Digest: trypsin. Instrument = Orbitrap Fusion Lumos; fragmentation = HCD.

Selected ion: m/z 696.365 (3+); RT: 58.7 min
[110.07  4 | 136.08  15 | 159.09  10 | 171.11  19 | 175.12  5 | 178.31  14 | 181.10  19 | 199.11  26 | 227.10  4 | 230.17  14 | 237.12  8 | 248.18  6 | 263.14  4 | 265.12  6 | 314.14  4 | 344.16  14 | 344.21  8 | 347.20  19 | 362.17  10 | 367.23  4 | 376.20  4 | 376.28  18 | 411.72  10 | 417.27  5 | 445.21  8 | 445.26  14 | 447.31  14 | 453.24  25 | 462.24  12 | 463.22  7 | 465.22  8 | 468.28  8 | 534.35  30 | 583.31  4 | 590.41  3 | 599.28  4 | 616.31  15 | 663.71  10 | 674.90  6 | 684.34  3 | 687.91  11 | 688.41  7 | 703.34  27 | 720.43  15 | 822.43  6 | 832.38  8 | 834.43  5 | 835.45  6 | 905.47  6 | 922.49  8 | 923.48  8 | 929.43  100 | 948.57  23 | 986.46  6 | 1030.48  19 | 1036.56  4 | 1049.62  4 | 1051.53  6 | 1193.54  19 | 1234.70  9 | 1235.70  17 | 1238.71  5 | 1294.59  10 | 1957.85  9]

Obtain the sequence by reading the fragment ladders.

The uncharged mass of the precursor at m/z 696.365 (3+) is 2086.073 Da.

y ions, from the C-terminus, starting at water plus a proton (19.018):
y1 376.28: +357.26 = K(+229.16)
y2 447.31: +71.03 = A
y3 534.35: +87.04 = S
y4 720.43: +186.08 = W
y5 835.45: +115.02 = D
y6 922.49: +87.04 = S
y7 1051.53: +129.04 = E
Whole peptide (MH+) minus the last y ion: 1035.55 = a gap, not read here

From a start of one proton (1.007), the b ions read from the N-terminal end:
b1 367.23: +366.22 = H with the terminal +229.16
b2 468.28: +101.05 = T
b ion 822.43: +354.15 = a gap, not read here
b ion 923.48: +101.05 = T
b ion 1036.56: +113.08 = L/I

Partial sequence: (tmt)-HT[354.15]TLESDWSAK(tmt). Any L could be I.

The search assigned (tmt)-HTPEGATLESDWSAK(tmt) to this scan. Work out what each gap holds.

- PEGA: calculated 354.154, observed 354.15
Whole peptide: calculated 2086.074 Da, measured 2086.073.

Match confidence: 99%
Fragment annotation: 110.07 -> immonium H | 159.09 -> immonium W | 230.17 -> whole tag | 367.23 -> b1 | 376.20 -> b5^2 | 376.28 -> y1 | 411.72 -> b6^2 | 447.31 -> y2 | 453.24 -> b7-H2O^2 | 462.24 -> b7^2 | 468.28 -> b2 | 534.35 -> y3 | 583.31 -> b9^2 | 684.34 -> b11^2 | 720.43 -> y4 | 822.43 -> b6 | 835.45 -> y5 | 905.47 -> b7-H2O | 922.49 -> y6 | 923.48 -> b7 | 1036.56 -> b8 | 1051.53 -> y7